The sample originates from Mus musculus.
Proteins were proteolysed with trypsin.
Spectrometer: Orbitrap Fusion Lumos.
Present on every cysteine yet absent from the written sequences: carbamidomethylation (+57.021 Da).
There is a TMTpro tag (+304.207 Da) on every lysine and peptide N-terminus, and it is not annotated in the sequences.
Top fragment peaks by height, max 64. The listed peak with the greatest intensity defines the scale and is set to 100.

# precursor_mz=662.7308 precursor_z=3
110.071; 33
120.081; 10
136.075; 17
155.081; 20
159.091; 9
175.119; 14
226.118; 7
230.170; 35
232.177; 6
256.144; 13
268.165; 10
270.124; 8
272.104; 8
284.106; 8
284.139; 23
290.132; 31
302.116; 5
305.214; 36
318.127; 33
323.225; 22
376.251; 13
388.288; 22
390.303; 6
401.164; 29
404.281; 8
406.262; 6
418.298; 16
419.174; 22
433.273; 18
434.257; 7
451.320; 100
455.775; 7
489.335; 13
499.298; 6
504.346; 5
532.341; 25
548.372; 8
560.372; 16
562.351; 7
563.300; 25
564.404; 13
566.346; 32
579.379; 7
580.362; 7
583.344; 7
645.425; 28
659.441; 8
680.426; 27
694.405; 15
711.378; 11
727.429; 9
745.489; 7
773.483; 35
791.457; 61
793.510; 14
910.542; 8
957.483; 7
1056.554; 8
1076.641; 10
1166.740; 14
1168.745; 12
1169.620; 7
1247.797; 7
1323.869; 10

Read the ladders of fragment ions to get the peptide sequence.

The precursor is at m/z 662.7308, its charge is 3+, and its neutral mass is 1985.171 Da.

Beginning at water plus a proton (19.018), read the y ions from the C-terminus:
y1 451.320: +432.302 = K(+304.21)
y2 579.379: +128.059 = Q
y3 680.426: +101.047 = T
y4 793.510: +113.084 = L/I
y6 1076.641: +283.131 = a gap, perhaps P + W
Final y -> MH+: 909.54 = residues not identified by this step

b series | from N-terminus | start H+ (1.007):
b1 433.273: +432.266 = Q with the terminal +304.21
b2 532.341: +99.068 = V
b3 645.425: +113.084 = L/I
b4 773.483: +128.058 = Q
b5 910.542: +137.059 = H

Partial sequence: QVLQH<gap 283.131>LTQK. L is written for L/I.

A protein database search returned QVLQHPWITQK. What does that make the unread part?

283.131: PW, 283.132 by calculation
The whole peptide comes to 1985.171 Da, against 1985.171 measured.

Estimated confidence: 99%
Peak annotations: Imm-H at 110.071, Imm-W at 159.091, cleaved tag at 305.214, b1 at 433.273, y1 at 451.320, b5^2 at 455.775, a2 at 504.346, b2 at 532.341, y2-NH3 at 562.351, y2 at 579.379, b3 at 645.425, y3 at 680.426, a4 at 745.489, b4 at 773.483, y4 at 793.510, b5 at 910.542, y6 at 1076.641